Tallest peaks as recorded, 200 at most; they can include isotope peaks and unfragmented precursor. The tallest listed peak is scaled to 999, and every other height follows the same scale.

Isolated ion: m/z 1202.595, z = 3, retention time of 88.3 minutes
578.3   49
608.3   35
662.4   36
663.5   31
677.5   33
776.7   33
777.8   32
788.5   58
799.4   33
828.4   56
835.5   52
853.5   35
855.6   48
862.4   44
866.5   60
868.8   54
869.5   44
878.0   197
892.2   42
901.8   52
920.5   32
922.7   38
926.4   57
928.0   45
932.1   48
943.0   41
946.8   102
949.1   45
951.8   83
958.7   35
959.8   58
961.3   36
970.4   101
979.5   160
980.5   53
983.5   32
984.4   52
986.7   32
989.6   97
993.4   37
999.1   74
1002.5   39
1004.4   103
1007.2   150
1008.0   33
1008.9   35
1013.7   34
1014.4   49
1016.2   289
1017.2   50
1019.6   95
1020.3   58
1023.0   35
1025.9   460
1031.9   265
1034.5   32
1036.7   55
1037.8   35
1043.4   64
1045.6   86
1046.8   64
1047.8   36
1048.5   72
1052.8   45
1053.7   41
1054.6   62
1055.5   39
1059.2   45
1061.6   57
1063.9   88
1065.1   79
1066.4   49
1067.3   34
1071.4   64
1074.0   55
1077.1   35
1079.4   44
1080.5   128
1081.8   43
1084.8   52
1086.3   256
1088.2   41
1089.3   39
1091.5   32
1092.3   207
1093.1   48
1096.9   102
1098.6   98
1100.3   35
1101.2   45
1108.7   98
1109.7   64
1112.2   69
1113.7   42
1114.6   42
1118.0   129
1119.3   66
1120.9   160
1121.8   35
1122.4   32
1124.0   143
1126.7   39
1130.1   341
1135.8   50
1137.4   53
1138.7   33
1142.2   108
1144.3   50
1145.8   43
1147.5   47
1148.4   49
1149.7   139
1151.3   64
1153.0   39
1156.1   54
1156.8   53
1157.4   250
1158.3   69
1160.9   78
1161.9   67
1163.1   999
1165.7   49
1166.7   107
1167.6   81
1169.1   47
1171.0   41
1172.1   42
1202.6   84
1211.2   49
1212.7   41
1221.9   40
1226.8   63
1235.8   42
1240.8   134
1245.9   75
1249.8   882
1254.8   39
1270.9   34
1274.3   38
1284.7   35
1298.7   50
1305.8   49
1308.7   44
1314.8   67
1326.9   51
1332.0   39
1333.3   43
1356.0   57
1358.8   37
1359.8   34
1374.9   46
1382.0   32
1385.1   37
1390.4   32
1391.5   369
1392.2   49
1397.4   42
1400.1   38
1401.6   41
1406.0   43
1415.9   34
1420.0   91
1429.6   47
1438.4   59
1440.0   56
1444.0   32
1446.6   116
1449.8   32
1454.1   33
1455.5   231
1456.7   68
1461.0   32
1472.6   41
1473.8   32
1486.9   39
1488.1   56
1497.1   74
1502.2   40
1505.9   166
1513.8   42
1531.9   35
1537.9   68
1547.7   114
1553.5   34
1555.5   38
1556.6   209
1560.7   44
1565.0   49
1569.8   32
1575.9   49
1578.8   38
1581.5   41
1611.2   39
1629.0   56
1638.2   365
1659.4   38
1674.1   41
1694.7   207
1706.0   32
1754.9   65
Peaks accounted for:
1108.7: y11
1575.9: y15
608.3: b5
979.5: b8 +EEL
1066.4: b9 +S
1754.9: b15
878.0: b15++
951.8: b16++ +F
1016.2: b17++ +E
1120.9: b19++ +PL
1249.8: b21++ +KE
1391.5: b24++ +PGE
1420.0: b25++ +G
946.8: b25+++
1455.5: b26++ +A
1505.9: b27++ +T
1004.4: b27+++
1638.2: b29++ +TY
1092.3: b29+++
1694.7: b30++ +L
1130.1: b30+++
1163.1: b31+++ +V
1007.2: b17-H2O++
1240.8: b21-H2O++
1556.6: b28++ or y28++
980.5: b8 M+1
1067.3: b9 M+1
1109.7: y11 M+1
Best hit: WLHGNEELSPESYLVFEPLKEPGEGATTYLVT (0.99)
Formula: C166H245N37O53 | Theoretical neutral mass: 3604.7613 Da | Order not shown by the fragments: W1-N5, E6-L8, P10-V15, P18-L19, K20-E21, P22-E24, T28-Y29

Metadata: Conditions of this sample: organism: Mus musculus gut microbiota; material: stool; treatment: 15N-labelled diet; mixture: labelled sample plus unlabelled day 0 reference. enzyme=trypsin. MS instrument: LTQ Orbitrap Elite | fragmentation: CID. Fragment masses are of low resolution, good to about 0.5 m/z.